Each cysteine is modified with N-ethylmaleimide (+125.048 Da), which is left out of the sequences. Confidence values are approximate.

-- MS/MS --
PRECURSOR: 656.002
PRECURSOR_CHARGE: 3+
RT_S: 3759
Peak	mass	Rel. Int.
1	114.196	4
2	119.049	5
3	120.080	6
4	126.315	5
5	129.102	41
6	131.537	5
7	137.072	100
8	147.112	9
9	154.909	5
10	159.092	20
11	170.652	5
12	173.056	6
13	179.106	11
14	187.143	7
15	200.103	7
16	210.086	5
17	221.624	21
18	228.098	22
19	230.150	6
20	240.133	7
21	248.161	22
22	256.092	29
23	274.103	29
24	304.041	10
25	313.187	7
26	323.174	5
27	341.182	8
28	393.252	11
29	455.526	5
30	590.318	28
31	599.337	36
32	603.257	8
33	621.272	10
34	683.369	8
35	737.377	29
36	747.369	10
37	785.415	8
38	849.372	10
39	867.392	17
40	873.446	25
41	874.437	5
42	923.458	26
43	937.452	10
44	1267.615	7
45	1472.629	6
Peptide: DGTLQALSEKWFGADVTK
Match confidence: fairly confident, 90%
Other candidates: none
Elemental formula: C88H136N22O29
Theoretical neutral mass: 1964.9844 Da
Backbone bonds with an ion: 8 of 17
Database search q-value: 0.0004
Source protein: L-cystine-binding protein TcyJ (tcyJ, P0AEM9)
Taxon: Escherichia coli
Neutral mass: 1964.984 Da
Order taken from the database: D1-G2, L4-L7, S8-K10, G13-V16
Fragment matches: 120.080 (F immonium); 129.102 (y1-H2O); 147.112 (y1); 159.092 (W immonium); 173.056 (b2); 230.150 (y2-H2O); 248.161 (y2); 256.092 (b3-H2O); 274.103 (b3); 313.187 (int(LQA)); 590.318 (y6); 737.377 (y7); 923.458 (y8); 1267.615 (y11)

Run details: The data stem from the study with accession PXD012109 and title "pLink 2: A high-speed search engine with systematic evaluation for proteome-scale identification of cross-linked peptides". The sample originates from Escherichia coli. Sample details: material: periplasmic proteins; medium: M9 medium; mixed: unlabeled and 15N-labeled cells; fraction: 7. The digesting enzyme was trypsin. The spectra come from Q Exactive, and fragmentation was by HCD.